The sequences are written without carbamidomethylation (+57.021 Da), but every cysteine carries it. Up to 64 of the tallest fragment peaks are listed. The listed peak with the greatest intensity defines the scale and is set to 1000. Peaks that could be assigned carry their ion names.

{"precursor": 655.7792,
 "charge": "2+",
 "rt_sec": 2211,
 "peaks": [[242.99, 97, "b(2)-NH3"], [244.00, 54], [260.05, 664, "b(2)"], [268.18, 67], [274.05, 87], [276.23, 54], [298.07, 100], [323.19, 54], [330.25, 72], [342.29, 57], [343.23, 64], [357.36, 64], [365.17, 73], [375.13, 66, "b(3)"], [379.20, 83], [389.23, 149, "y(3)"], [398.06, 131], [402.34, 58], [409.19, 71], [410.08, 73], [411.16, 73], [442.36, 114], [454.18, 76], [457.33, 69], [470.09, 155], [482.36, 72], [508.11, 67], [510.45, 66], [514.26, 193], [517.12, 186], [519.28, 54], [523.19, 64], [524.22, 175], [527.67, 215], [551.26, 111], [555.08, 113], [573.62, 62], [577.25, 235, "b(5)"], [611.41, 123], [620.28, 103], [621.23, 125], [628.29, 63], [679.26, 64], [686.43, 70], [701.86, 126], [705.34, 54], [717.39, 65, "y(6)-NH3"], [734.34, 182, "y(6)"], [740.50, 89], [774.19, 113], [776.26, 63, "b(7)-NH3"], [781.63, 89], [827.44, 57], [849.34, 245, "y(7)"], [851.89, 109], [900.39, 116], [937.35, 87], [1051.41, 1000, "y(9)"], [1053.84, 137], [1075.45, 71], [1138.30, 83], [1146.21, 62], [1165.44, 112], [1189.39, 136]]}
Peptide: MQDSDSEEEIK
Certainty: 0.99
Lower-ranked matches: -
Monoisotopic mass: 1309.5344 Da
Mass error: +7.2 ppm
Matched intensity: 36%
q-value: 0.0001
Stretches of unproven order: M1-Q2, S6-E8, E9-K11

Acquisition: The sample was obtained from Leishmania donovani. Peptides were produced with trypsin as the protease. MS/MS acquired on LTQ Orbitrap Velos. MS2 resolution: low (0.5 m/z tolerance).